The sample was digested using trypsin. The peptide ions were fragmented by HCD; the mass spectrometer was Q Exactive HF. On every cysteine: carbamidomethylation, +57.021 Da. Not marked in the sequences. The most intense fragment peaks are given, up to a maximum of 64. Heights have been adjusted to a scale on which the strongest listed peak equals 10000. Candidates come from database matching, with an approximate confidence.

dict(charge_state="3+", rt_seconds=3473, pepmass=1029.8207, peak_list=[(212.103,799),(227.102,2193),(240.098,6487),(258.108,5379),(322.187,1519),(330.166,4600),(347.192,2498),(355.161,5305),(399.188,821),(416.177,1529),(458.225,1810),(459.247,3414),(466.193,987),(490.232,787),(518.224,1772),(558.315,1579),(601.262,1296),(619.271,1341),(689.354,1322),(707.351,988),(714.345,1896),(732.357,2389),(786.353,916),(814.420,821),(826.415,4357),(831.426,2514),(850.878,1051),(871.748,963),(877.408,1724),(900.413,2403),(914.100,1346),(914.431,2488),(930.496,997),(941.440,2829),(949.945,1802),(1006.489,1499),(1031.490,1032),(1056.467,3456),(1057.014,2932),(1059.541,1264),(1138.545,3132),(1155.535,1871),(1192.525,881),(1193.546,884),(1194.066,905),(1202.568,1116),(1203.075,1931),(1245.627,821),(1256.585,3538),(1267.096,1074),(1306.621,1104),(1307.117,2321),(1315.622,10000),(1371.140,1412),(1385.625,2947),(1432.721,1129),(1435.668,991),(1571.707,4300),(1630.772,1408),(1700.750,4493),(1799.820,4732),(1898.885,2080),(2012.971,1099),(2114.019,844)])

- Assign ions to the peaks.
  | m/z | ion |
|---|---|
| 322.187 | y2 +FR |
| 459.247 | y3 +H |
| 558.315 | y4 +V |
| 689.354 | y5 +M |
| 826.415 | y6 +H |
| 941.440 | y7 +D |
| 1056.467 | y8 +D |
| 1155.535 | y9 +V |
| 1256.585 | y10 +T |
| 1385.625 | y11 +E |
| 1571.707 | y12 +W |
| 786.353 | y12²⁺ |
| 1700.750 | y13 +E |
| 850.878 | y13²⁺ |
| 1799.820 | y14 +V |
| 900.413 | y14²⁺ |
| 1898.885 | y15 +V |
| 949.945 | y15²⁺ |
| 1006.489 | y16²⁺ +L |
| 1057.014 | y17²⁺ +T |
| 1138.545 | y18²⁺ +Y |
| 1202.568 | y19²⁺ +Q |
| 1267.096 | y20²⁺ +E |
| 1315.622 | y21²⁺ +P |
| 330.166 | b3 +SIE |
| 458.225 | b4 +Q |
| 1194.066 | y19-NH3²⁺ |
| 1307.117 | y21-NH3²⁺ |
| 1371.140 | y22-NH3²⁺ |
| 1435.668 | y23-NH3²⁺ |
| 227.102 | int(PE) |
| 240.098 | int(EQ-H2O) |
| 258.108 | int(EQ) |
| 355.161 | int(EQP) |
| 518.224 | int(PEQY) |
| 619.271 | int(PEQYT) |
| 732.357 | int(PEQYTL) |
| 1203.075 | y19²⁺+i |

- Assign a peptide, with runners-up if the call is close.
  SIEQPEQYTLVVEWETVDDHMVHFR (confidence 0.99)

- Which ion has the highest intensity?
  The annotation at m/z 1315.622 is y21²⁺, which stands for the last 21 residues (PEQYTLVVEWETVDDHMVHFR), charge 2+.

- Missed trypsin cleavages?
  Zero missed sites.

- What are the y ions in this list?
  y2, y3, y4, y5, y6, y7, y8, y9, y10, y11, y12, y13, y14, y15, y16, y17, y18, y19, y20 and y21.

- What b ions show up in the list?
  b3 and b4.